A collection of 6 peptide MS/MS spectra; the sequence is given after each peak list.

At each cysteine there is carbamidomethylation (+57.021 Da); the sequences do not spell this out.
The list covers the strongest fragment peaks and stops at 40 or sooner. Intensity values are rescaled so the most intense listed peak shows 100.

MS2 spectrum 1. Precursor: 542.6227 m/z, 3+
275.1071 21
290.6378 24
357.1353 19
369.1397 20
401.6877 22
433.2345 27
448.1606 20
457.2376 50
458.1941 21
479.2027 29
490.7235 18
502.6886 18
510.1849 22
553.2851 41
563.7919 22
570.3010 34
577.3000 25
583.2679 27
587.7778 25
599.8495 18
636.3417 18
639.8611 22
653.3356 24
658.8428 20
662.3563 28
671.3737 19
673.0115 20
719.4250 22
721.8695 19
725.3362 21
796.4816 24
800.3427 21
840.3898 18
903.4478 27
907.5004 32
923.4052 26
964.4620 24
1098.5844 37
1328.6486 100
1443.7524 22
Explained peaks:
457.24  y3
964.46  y8
1328.65  y11
719.43  b7
1098.58  b10
587.78  y10-NH3^2
Suggested sequence: AILHNIGQNHAYFK (confidence 90%)
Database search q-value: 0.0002

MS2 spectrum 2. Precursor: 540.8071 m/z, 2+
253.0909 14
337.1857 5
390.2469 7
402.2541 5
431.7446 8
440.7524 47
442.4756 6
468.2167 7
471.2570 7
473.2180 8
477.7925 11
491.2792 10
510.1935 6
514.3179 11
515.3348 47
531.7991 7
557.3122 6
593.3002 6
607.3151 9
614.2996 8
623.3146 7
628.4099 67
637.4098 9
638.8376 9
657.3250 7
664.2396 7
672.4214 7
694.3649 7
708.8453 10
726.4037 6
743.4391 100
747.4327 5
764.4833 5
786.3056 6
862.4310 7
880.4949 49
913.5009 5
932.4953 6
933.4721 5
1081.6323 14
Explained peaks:
515.33  y5
628.41  y6
743.44  y7
880.49  y8
440.75  y8^2
726.40  y7-NH3
431.74  y8-H2O^2
531.80  p-H2O^2
253.09  HD internal
Suggested sequence: TVHDLIGGLR (confidence 90%)
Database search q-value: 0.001

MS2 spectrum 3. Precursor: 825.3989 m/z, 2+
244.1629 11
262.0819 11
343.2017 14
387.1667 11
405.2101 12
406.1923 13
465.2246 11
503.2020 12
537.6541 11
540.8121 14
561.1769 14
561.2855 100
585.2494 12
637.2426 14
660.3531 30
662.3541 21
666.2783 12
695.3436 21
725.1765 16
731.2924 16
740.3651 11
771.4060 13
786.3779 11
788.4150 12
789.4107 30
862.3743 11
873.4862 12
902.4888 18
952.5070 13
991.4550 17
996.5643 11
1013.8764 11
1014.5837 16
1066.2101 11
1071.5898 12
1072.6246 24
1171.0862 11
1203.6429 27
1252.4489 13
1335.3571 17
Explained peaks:
561.29  y4
660.35  y5
788.42  y6
1014.58  y8
1071.59  y9
862.37  b8
561.18  b5-H2O
731.29  b7-H2O
Suggested sequence: GTCEMGILQVPWMK (confidence 90%)
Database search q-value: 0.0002

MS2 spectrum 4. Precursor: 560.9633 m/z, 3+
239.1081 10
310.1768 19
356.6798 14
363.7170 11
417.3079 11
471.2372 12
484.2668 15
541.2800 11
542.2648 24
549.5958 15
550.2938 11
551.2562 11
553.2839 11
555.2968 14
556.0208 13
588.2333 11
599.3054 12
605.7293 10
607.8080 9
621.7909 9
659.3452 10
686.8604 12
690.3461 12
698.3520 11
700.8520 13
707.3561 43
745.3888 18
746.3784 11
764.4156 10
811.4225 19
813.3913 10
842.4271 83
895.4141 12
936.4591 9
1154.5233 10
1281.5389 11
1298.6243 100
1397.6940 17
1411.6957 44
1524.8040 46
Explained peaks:
310.18  y2
1298.62  y10
1411.70  y11
1524.80  y12
555.30  p-NH3^3
Suggested sequence: GVLLSGWRDKVCYK (confidence 90%)
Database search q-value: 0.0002

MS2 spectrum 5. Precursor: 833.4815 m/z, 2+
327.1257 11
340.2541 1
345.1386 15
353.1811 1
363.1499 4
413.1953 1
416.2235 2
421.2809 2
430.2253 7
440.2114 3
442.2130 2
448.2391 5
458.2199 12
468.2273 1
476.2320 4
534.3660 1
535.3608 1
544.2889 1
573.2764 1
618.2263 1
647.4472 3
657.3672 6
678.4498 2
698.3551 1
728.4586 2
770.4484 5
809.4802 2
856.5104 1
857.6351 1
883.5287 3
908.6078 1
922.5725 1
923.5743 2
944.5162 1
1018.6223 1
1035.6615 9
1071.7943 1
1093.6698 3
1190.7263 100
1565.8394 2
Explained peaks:
430.23  b4
657.37  b6
770.45  b7
883.53  b8
413.20  b4-NH3
Suggested sequence: MAARRALIVLAHSEK (confidence 90%)
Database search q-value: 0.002

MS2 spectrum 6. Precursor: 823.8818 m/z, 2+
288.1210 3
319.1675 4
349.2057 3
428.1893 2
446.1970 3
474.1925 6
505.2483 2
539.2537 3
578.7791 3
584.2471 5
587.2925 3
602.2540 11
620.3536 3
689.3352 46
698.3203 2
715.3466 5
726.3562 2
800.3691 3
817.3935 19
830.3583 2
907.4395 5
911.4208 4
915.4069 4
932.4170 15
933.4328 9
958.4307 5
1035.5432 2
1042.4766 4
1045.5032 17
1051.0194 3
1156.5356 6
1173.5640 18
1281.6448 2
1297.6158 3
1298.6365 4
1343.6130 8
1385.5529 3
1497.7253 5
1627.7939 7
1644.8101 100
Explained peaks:
319.17  y3
505.25  y4
689.34  y6
817.39  y7
932.42  y8
1045.50  y9
1173.56  y10
587.29  y10^2
288.12  b3
474.19  b4
602.25  b5
715.35  b6
830.36  b7
958.43  b8
800.37  y7-NH3
915.41  y8-NH3
1156.54  y10-NH3
578.78  y10-NH3^2
584.25  b5-H2O
698.32  b6-NH3
Suggested sequence: ASEWQLDQPSWSGR (confidence 99%)
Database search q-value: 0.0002

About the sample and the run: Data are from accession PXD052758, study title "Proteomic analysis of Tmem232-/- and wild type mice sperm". The sample was taken from Mus musculus. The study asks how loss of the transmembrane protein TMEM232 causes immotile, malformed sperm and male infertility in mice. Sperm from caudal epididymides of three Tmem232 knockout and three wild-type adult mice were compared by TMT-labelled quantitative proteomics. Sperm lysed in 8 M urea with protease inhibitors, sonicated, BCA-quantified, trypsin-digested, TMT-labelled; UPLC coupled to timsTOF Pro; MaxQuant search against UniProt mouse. Cleavage enzyme: trypsin. Acquisition instrument: timsTOF Pro. Peaks come from MaxQuant's processed lists, in which most multiply charged fragments are given as 1+.